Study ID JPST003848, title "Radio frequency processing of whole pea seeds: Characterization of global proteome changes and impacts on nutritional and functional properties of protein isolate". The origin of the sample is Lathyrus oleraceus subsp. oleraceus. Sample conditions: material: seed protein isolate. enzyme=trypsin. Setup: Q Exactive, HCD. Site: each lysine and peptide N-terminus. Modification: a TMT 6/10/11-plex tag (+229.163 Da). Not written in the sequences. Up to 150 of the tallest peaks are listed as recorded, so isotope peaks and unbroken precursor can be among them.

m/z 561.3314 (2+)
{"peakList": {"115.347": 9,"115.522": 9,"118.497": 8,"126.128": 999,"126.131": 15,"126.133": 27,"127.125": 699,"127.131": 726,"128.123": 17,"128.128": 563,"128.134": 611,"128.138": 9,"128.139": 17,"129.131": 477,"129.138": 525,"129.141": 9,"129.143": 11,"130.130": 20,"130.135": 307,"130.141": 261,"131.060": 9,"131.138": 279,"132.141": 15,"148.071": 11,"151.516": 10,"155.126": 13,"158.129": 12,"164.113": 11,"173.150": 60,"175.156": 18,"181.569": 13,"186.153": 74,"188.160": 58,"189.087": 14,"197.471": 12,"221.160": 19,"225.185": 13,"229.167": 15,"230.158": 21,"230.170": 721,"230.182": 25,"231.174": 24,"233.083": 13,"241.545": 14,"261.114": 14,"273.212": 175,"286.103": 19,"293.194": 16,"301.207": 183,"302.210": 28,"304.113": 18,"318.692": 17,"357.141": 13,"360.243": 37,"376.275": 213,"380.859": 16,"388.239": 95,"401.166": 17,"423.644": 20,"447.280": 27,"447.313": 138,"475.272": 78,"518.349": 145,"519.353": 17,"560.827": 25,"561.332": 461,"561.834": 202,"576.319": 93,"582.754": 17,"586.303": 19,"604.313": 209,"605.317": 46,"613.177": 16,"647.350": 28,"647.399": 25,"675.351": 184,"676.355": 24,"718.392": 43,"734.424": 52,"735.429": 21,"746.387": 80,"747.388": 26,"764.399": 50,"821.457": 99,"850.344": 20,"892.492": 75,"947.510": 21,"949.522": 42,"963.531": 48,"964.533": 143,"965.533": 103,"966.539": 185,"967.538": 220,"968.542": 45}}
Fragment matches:
- reporter, 126.128
- reporter, 126.131
- reporter, 126.133
- reporter, 127.125
- reporter, 127.131
- reporter, 128.123
- reporter, 128.128
- reporter, 128.134
- reporter, 128.138
- reporter, 128.139
- reporter, 129.131
- reporter, 129.138
- reporter, 129.141
- reporter, 129.143
- reporter, 130.130
- reporter, 130.135
- reporter, 130.141
- reporter, 131.138
- reporter isotope, 132.141
- tag ion, 230.170
- tag ion isotope, 231.174
- a1+, 273.212
- internal SSE-H2O, 286.103
- b1+, 301.207
- b1+ isotope, 302.210
- internal SSE, 304.113
- a2+, 360.243
- y1+, 376.275
- b2+, 388.239
- a3+, 447.280
- y2+, 447.313
- b3+, 475.272
- y3+, 518.349
- y3+ isotope, 519.353
- prec++, 561.332
- prec++ isotope, 561.834
- a4+, 576.319
- b4-H2O+, 586.303
- b4+, 604.313
- b4+ isotope, 605.317
- y4+, 647.399
- b5+, 675.351
- b5+ isotope, 676.355
- a6+, 718.392
- y5+, 734.424
- y5+ isotope, 735.429
- b6+, 746.387
- b6+ isotope, 747.388
- y6+, 821.457
Sequence: ASSEAAK
Posterior probability: 0.99
Modified residues: only the fixed ones
Theoretical neutral mass: 1120.6494 Da
Mass error: -1.0 ppm
Backbone bonds with an ion: 6 of 6
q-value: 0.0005
Observed mass: 1120.648 Da
Stretches of unproven order: none